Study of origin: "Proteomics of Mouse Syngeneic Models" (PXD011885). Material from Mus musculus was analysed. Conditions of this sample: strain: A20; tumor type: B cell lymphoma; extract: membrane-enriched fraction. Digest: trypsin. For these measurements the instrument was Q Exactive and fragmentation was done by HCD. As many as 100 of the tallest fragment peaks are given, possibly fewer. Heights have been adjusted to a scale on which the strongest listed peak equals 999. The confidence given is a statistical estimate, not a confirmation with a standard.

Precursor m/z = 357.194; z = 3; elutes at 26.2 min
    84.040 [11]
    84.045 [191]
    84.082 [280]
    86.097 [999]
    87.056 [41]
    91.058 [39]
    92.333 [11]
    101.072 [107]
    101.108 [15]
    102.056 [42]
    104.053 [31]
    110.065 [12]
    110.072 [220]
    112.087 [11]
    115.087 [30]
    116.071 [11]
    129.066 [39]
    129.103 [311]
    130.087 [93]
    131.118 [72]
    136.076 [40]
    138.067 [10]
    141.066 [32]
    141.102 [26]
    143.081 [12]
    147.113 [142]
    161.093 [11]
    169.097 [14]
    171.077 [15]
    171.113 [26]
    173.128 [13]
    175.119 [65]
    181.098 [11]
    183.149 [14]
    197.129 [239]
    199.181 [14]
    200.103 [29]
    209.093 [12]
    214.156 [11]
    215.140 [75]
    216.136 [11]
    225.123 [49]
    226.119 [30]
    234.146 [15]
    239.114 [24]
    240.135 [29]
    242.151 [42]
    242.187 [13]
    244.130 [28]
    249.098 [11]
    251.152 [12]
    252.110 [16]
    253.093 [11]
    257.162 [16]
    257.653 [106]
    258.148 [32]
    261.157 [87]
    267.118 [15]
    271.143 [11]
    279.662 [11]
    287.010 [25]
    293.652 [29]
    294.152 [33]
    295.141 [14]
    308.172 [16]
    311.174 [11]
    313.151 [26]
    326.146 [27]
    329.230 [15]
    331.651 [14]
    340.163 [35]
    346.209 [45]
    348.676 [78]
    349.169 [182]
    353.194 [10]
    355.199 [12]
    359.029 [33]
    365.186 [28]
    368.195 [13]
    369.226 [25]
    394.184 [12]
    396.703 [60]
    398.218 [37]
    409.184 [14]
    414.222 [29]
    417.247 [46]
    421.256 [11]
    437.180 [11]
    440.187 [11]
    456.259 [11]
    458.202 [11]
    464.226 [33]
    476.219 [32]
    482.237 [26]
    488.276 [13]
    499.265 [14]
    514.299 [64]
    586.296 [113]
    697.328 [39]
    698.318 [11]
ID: ELLQSTHNK (0.99)
Molecular formula: C45H76N14O16
Calculated monoisotopic mass: 1068.5564 Da
Intensity explained: 65%
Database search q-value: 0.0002
Protein: Small ribosomal subunit protein mS29 (Dap3, Q9ER88)
Observed mass: 1068.560 Da
Identified fragments: 84.045 is Imm-E-H2O, 84.082 is Imm-K-NH3, 86.097 is Imm-L/I, 87.056 is Imm-N, 101.072 is Imm-Q, 101.108 is Imm-K, 102.056 is a1, 110.072 is Imm-H, 129.103 is y1-H2O, 130.087 is y1-NH3, 147.113 is y1, 214.156 is int. LQ-CO, 215.140 is a2, 225.123 is b2-H2O, 239.114 is int. TH, 242.151 is int. LQ, 244.130 is y2-NH3, 252.110 is int. HN, 261.157 is y2, 293.652 is y5^2, 326.146 is int. STH, 348.676 is y6-H2O^2, 349.169 is y6-NH3^2, 396.703 is b7-NH3^2, 398.218 is y3, 414.222 is y7^2, 440.187 is int. STHN, 482.237 is y4-NH3, 499.265 is y4, 586.296 is y5, 697.328 is y6-NH3